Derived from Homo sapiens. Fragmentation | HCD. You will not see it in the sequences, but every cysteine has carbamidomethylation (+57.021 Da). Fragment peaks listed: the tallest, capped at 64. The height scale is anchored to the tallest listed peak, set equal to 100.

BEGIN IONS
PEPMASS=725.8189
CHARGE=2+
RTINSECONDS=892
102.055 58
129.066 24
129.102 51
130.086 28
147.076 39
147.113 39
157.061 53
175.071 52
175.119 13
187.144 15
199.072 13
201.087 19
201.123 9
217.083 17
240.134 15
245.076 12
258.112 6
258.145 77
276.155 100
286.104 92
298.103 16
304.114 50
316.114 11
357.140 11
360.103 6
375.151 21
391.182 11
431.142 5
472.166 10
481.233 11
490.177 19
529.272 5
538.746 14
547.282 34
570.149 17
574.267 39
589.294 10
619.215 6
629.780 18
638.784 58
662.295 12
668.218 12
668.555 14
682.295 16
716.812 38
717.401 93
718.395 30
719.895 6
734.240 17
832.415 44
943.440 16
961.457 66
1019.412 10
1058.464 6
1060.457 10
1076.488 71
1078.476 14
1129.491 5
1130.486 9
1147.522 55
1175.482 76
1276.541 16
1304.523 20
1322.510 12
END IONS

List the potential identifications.
SSEADEDGIRDEK
ID confidence: firm, 99%

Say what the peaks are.
147.113 is y(1) | 276.155 is y(2) | 391.182 is y(3) | 547.282 is y(4) | 832.415 is y(7) | 961.457 is y(8) | 481.233 is y(8) 2+ | 1076.488 is y(9) | 538.746 is y(9) 2+ | 1147.522 is y(10) | 574.267 is y(10) 2+ | 638.784 is y(11) 2+ | 682.295 is y(12) 2+ | 175.071 is b(2) | 304.114 is b(3) | 375.151 is b(4) | 490.177 is b(5) | 619.215 is b(6) | 734.240 is b(7) | 1060.457 is b(10) | 1175.482 is b(11) | 1304.523 is b(12) | 129.102 is y(1)-H2O | 130.086 is y(1)-NH3 | 258.145 is y(2)-H2O | 529.272 is y(4)-H2O | 943.440 is y(8)-H2O | 1130.486 is y(10)-NH3 | 629.780 is y(11)-H2O 2+ | 157.061 is b(2)-H2O | 286.104 is b(3)-H2O | 357.140 is b(4)-H2O | 472.166 is b(5)-H2O | 147.076 is a(2) | 716.812 is precursor-H2O 2+ | 199.072 is internal SE-H2O | 201.087 is internal EA | 217.083 is internal SE | 245.076 is internal DE | 298.103 is internal EAD-H2O | 316.114 is internal EAD | 360.103 is internal DED | 431.142 is internal ADED | 102.055 is imm. E

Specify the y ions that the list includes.
y1, y2, y3, y4, y7, y8, y9, y10, y11 and y12.

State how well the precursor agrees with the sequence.
Taking 725.8182 as the calculated m/z, the error equals +0.9 ppm.